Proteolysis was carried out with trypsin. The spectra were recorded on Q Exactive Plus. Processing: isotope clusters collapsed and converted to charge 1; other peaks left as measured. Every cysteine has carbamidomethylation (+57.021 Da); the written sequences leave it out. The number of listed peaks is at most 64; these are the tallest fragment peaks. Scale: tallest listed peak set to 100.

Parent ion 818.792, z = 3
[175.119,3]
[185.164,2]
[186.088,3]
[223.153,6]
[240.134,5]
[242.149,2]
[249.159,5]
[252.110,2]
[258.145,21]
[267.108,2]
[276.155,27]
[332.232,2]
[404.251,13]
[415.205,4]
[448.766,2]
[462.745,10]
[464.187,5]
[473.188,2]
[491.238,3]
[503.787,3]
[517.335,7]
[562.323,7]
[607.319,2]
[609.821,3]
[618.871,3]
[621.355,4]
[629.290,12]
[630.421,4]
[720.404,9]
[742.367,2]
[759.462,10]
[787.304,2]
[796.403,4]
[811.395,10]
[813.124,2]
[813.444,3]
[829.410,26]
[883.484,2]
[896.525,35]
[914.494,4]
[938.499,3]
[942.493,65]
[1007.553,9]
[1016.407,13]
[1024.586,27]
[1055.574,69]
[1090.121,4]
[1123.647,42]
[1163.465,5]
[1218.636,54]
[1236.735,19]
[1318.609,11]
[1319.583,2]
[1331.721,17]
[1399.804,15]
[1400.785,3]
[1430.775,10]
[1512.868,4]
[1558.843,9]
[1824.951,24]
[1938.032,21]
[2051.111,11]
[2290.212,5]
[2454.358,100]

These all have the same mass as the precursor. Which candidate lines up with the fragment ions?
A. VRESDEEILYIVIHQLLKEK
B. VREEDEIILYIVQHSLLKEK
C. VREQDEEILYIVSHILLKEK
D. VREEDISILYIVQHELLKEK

D
b and y ions matched to peaks: 8 for A, 9 for B, 8 for C and 29 for D.

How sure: very high, 99%
Matched peaks: 258.145 [y(2)-H2O]; 267.108 [int. HE]; 276.155 [y(2)]; 404.251 [y(3)]; 415.205 [b(7)^2]; 448.766 [y(7)^2]; 462.745 [b(8)-H2O^2]; 503.787 [y(8)-H2O^2]; 517.335 [y(4)]; 562.323 [y(9)^2]; 609.821 [b(10)^2]; 618.871 [y(10)^2]; 629.290 [b(5)]; 630.421 [y(5)]; 742.367 [b(6)]; 759.462 [y(6)]; 811.395 [b(7)-H2O]; 813.124 [precursor-NH3^3]; 829.410 [b(7)]; 896.525 [y(7)]; 914.494 [a(8)]; 942.493 [b(8)]; 1007.553 [y(8)-NH3]; 1024.586 [y(8)]; 1055.574 [b(9)]; 1090.121 [b(18)^2]; 1123.647 [y(9)]; 1218.636 [b(10)]; 1236.735 [y(10)]; 1331.721 [b(11)]; 1399.804 [y(11)]; 1430.775 [b(12)]; 1512.868 [y(12)]; 1558.843 [b(13)]; 1824.951 [b(15)]; 1938.032 [b(16)]; 2051.111 [b(17)]; 2290.212 [b(19)-H2O]; 2454.358 [precursor]